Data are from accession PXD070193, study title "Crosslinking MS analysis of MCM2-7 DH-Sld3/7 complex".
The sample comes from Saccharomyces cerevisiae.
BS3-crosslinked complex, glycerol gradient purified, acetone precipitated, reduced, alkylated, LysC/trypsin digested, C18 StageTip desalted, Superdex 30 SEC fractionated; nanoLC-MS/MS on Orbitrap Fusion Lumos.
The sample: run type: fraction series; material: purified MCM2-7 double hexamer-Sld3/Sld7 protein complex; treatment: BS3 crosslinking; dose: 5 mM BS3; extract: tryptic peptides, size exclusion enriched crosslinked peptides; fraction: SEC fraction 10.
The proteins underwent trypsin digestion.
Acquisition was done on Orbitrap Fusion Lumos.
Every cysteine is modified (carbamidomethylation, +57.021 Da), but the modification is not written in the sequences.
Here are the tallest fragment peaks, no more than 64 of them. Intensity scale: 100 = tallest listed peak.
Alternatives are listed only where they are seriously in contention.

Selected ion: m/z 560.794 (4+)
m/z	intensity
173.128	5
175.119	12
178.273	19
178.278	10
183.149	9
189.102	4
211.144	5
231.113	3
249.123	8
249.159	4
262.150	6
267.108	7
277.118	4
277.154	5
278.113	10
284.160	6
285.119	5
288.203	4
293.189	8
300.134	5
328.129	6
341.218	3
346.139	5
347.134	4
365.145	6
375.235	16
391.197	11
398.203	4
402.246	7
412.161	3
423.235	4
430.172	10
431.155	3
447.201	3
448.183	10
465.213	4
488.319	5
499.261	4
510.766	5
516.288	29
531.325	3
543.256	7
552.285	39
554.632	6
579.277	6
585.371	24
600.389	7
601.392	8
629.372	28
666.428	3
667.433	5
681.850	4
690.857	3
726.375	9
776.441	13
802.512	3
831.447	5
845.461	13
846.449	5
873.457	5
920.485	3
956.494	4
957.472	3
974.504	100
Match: YNSTLPLAQNVSLTEPILSR + an aluminium ion in place of three protons (+23.958 Da) (site open), 0.90
Species: Saccharomyces cerevisiae | Measured neutral mass: 2239.147 Da
Assignments:
173.128	5	n/a
175.119	12	y1
178.273	19	n/a
178.278	10	n/a
183.149	9	n/a
189.102	4	n/a
211.144	5	n/a
231.113	3	n/a
249.123	8	n/a
249.159	4	n/a
262.150	6	y2
267.108	7	n/a
277.118	4	n/a
277.154	5	n/a
278.113	10	b2
284.160	6	n/a
285.119	5	n/a
288.203	4	n/a
293.189	8	y5 2+
300.134	5	n/a
328.129	6	n/a
341.218	3	n/a
346.139	5	n/a
347.134	4	b3-H2O
365.145	6	b3
375.235	16	y3
391.197	11	n/a
398.203	4	n/a
402.246	7	n/a
412.161	3	n/a
423.235	4	n/a
430.172	10	n/a
431.155	3	n/a
447.201	3	n/a
448.183	10	b4-H2O
465.213	4	n/a
488.319	5	y4
499.261	4	n/a
510.766	5	n/a
516.288	29	n/a
531.325	3	n/a
543.256	7	n/a
552.285	39	n/a
554.632	6	n/a
579.277	6	b5
585.371	24	y5
600.389	7	n/a
601.392	8	n/a
629.372	28	n/a
666.428	3	n/a
667.433	5	n/a
681.850	4	y12-H2O 2+
690.857	3	y12 2+
726.375	9	y13 2+
776.441	13	n/a
802.512	3	n/a
831.447	5	y15 2+
845.461	13	n/a
846.449	5	n/a
873.457	5	n/a
920.485	3	n/a
956.494	4	n/a
957.472	3	n/a
974.504	100	n/a